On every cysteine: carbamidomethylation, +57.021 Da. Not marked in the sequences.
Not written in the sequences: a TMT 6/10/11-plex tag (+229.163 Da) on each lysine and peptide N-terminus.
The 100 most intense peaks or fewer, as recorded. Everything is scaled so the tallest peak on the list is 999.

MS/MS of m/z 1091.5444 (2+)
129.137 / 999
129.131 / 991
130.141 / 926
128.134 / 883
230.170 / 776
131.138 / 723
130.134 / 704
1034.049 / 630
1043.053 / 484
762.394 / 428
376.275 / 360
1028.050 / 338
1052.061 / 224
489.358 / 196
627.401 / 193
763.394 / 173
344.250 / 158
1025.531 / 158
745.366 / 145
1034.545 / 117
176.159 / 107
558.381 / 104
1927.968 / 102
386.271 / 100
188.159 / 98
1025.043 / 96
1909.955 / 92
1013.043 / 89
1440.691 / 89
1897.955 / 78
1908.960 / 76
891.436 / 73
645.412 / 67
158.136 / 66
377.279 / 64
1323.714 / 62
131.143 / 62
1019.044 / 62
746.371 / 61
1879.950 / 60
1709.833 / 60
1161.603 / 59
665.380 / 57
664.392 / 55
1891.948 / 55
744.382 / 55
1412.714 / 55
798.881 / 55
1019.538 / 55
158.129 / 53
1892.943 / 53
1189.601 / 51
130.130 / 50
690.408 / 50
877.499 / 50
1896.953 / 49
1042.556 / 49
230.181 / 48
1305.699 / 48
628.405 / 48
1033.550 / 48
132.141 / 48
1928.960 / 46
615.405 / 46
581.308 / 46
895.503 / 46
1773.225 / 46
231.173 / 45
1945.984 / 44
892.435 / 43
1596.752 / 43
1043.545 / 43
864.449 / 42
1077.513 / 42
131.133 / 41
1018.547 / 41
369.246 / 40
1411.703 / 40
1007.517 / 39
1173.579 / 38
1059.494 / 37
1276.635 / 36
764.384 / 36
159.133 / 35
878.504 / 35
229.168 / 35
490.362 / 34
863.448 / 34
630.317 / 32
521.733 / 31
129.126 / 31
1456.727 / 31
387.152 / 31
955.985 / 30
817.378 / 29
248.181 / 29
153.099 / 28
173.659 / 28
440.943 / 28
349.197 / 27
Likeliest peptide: RSSSDEQGLSYSS[Phospho]LK
Confidence: 0.85
Alternatives: RSSSDEQGLSYS[Phospho]SLK, probability 0.10
PTMs: phosphorylation on S13 | Elemental formula: C83[13C]8H151N22[15N]2O35P | Taxon: Homo sapiens | Precursor neutral mass: 2181.074 Da | Order taken from the database: S2-D5, Q7-L9, Y11-S13
Annotated peaks for the leading candidate:
tag reporter	128.134
tag reporter	129.126
tag reporter	129.131
tag reporter	129.137
tag reporter	130.130
tag reporter	130.134
tag reporter	130.141
tag reporter	131.133
tag reporter	131.138
tag reporter	131.143
tag reporter M+1	132.141
intact tag	230.170
intact tag M+1	231.173
y1+	376.275
y1+ M+1	377.279
b1+	386.271
y2+	489.358
y2+ M+1	490.362
y3-H3PO4+	558.381
y4-H3PO4+	645.412
b5-H2O+	744.382
b5-NH3+	745.366
b5-NH3+ M+1	746.371
b5+	762.394
b5+ M+1	763.394
b6+	891.436
b6+ M+1	892.435
y6-H3PO4+	895.503
p-H3PO4++	1042.556
b8-NH3+	1059.494
a9+	1161.603
b9+	1189.601
b10+	1276.635

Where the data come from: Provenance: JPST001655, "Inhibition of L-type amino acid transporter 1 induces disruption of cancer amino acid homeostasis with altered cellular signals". Species sampled: Homo sapiens. The sample: material: biliary tract cancer cells; strain: KKU-100; time: 30 min; extract: Fe(III)-IMAC phosphopeptide enrichment. Digested with trypsin. Spectra were acquired on Q Exactive.